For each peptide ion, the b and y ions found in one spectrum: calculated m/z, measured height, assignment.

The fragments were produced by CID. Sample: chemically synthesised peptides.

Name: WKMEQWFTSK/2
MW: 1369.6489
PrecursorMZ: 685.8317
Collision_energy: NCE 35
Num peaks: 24
234.145 20 y2
315.182 120 b2
335.193 60 y3
398.703 30 y6++
445.205 20 b6++
446.222 110 b3
463.224 20 y7++
482.261 110 y4
518.739 10 b7++
528.745 60 y8++
569.263 30 b8++
575.265 70 b4
592.792 290 y9++
612.779 40 b9++
668.340 500 y5
703.323 50 b5
796.399 160 y6
889.403 60 b6
925.441 280 y7
1036.471 60 b7
1056.482 999 y8
1137.519 70 b8
1184.577 20 y9
1224.551 60 b9

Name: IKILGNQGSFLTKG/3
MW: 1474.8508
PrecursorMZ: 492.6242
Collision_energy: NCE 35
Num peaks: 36
204.134 170 y2
209.637 40 y4++
234.681 50 b4++
242.186 290 b2
263.192 20 b5++
283.171 270 y5++
305.182 529 y3
320.213 90 b6++
326.687 130 y6++
355.270 260 b3
384.242 569 b7++
412.753 200 b8++
418.266 889 y4
419.227 470 y8++
456.269 619 b9++
468.354 999 b4
476.248 180 y9++
504.759 729 y10++
525.376 140 b5
529.803 340 b10++
561.301 180 y11++
565.334 889 y5
586.345 200 b11++
617.843 460 y12++
636.869 250 b12++
639.419 220 b6
652.366 529 y6
681.891 350 y13++
700.917 180 b13++
709.388 889 y7
767.477 110 b7
824.499 80 b8
837.446 70 y8
911.531 120 b9
1008.511 20 y10
1058.599 30 b10

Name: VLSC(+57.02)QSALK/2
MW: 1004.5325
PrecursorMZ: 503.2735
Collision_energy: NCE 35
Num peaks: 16
213.160 180 b2
260.197 20 y2
300.192 40 b3
331.234 30 y3
397.197 150 y7++
418.266 60 y4
453.739 100 y8++
460.222 40 b4
546.325 50 y5
588.281 40 b5
675.313 10 b6
706.355 80 y6
746.350 30 b7
793.387 999 y7
859.434 60 b8
906.471 30 y8

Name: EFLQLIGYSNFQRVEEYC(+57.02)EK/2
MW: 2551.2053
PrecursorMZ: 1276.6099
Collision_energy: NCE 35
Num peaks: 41
390.202 30 b3
436.186 110 y3
518.261 40 b4
599.249 270 y4
631.345 140 b5
728.292 210 y5
744.429 60 b6
751.341 10 y11++
794.857 20 y12++
801.451 20 b7
848.446 10 b14++
857.335 170 y6
876.388 40 y13++
904.899 170 y14++
912.968 10 b15++
956.403 130 y7
961.441 110 y15++
964.514 80 b8
977.489 20 b16++
1017.983 130 y16++
1051.546 30 b9
1059.021 40 b17++
1082.012 160 y17++
1112.504 210 y8
1138.554 180 y18++
1165.589 20 b10
1203.557 60 b19++
1212.089 80 y19++
1240.563 130 y9
1312.657 20 b11
1387.631 120 y10
1440.716 20 b12
1501.674 160 y11
1588.706 440 y12
1596.817 100 b13
1695.885 230 b14
1751.769 220 y13
1808.791 999 y14
1824.928 340 b15
1921.875 260 y15
1953.970 370 b16

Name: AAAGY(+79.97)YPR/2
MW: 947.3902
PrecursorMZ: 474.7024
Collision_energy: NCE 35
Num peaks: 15
143.081 40 b2
175.119 40 y1
214.119 70 b3
271.140 30 b4
272.172 30 y2
368.147 30 y5++
403.665 999 y6++
435.235 60 y3
439.184 80 y7++
514.170 40 b5
677.233 20 b6
678.265 80 y4
735.286 320 y5
774.286 20 b7
806.323 320 y6

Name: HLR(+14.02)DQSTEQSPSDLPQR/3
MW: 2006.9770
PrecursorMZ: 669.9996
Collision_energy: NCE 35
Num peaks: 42
211.137 20 b3++
251.150 30 b2
257.161 20 y4++
268.651 20 b4++
303.178 20 y2
332.680 10 b5++
358.190 20 y6++
376.196 30 b6++
400.230 340 y3
406.717 330 y7++
426.720 110 b7++
450.233 100 y8++
491.241 400 b8++
513.314 549 y4
514.262 120 y9++
536.294 170 b4
555.270 519 b9++
578.783 30 y10++
598.786 979 b10++
628.341 110 y5
629.307 90 y11++
647.313 70 b11++
664.353 170 b5
690.829 30 b12++
715.373 110 y6
736.852 70 y13++
748.342 619 b13++
751.385 140 b6
794.366 30 y14++
804.884 370 b14++
812.426 999 y7
852.432 140 b7
853.411 90 b15++
879.424 90 y15++
899.458 340 y8
917.440 70 b16++
935.966 30 y16++
981.475 160 b8
1027.517 100 y9
1109.533 100 b9
1156.559 30 y10
1196.565 60 b10

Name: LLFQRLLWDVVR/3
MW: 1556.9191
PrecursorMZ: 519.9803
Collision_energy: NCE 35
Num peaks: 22
227.175 70 b2
329.705 40 b5++
337.685 50 y5++
373.256 30 y3
374.244 30 b3
386.247 40 b6++
394.227 10 y6++
442.789 120 b7++
488.283 140 y4
502.302 150 b4
528.819 20 y8++
535.829 40 b8++
593.343 90 b9++
642.877 20 b10++
658.404 20 b5
666.383 999 y10++
674.362 190 y5
692.411 20 b11++
722.925 60 y11++
771.488 30 b6
787.446 30 y6
884.572 40 b7

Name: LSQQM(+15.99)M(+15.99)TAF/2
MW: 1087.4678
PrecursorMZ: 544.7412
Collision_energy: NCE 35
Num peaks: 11
166.086 200 y1
237.123 50 y2
338.171 75 y3
457.241 100 b4
485.206 225 y4
604.276 175 b5
632.242 75 y5
751.311 125 b6
760.300 25 y6
852.359 225 b7
923.396 999 b8

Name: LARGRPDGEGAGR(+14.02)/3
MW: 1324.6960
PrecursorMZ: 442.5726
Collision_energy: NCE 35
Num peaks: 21
189.135 10 y1
246.156 10 y2
277.680 60 b5++
317.193 20 y3
326.206 10 b6++
341.230 10 b3
374.215 130 y4
383.720 999 b7++
386.683 20 y8++
412.230 20 b8++
476.752 40 b9++
493.244 70 y10++
503.257 20 y5
505.262 10 b10++
540.781 40 b11++
554.352 10 b5
560.279 450 y6
569.292 80 b12++
571.295 10 y11++
675.306 10 y7
772.358 30 y8